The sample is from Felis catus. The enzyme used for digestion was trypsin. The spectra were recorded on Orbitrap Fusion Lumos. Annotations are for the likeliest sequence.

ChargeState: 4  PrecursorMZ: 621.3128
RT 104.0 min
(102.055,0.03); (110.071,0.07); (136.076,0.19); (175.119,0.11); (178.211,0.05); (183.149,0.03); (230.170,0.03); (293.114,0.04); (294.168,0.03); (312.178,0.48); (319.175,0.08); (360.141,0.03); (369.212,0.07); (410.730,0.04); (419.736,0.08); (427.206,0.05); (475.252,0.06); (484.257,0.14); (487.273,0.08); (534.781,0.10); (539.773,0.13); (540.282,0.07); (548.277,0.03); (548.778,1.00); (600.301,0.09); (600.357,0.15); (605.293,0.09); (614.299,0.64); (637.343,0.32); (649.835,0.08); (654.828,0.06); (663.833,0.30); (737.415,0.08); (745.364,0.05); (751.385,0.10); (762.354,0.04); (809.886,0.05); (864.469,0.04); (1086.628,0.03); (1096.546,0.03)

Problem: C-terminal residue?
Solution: Arginine (R).

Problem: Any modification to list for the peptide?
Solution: Yes. Modification list: a TMT 6/10/11-plex tag on the N-terminus.

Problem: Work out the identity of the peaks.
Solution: {"y1": 175.119, "y2": 312.178, "y3": 427.206, "y5": 637.343, "y5(2+)": 319.175, "y6": 751.385, "y7": 864.469, "b3": 487.273, "b4": 600.357, "b5": 737.415, "b5(2+)": 369.212, "b6(2+)": 419.736, "b7(2+)": 484.257, "b8": 1096.546, "b8(2+)": 548.778, "b9(2+)": 614.299, "b10(2+)": 663.833, "b11(2+)": 745.364, "b12(2+)": 809.886, "y2-H2O": 294.168, "b6-H2O(2+)": 410.730, "b7-H2O(2+)": 475.252, "b8-H2O(2+)": 539.773, "b9-H2O(2+)": 605.293, "b10-H2O(2+)": 654.828, "internal YE": 293.114, "internal TEE": 360.141, "E immonium": 102.055, "H immonium": 110.071, "Y immonium": 136.076, "whole tag": 230.170}

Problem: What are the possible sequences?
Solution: [TMT6plex]-EGAIHTEEMVYELNPLDHR, probability 99%

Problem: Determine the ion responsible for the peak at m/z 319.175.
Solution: m/z 319.175, ion y5(2+), the last 5 residues (PLDHR), charge 2+.

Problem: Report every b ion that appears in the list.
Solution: b3, b4, b5, b6, b7, b8, b9, b10, b11 and b12.